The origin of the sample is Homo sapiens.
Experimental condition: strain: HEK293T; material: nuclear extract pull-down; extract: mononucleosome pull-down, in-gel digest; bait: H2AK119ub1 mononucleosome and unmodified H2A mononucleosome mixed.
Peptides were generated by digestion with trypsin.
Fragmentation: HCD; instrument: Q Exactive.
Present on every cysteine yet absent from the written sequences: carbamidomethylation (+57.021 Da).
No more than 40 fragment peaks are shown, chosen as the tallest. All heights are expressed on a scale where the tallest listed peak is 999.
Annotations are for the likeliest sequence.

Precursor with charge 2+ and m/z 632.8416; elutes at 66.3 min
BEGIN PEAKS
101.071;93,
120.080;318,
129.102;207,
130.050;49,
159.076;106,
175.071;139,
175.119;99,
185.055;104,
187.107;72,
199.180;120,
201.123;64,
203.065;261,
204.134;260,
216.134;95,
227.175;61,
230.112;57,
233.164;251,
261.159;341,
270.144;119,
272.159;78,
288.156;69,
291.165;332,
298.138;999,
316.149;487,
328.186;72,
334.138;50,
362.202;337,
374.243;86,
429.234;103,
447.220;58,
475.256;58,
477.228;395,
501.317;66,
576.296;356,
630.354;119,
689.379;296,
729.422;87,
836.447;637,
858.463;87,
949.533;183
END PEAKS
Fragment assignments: -
Peptide call: not identified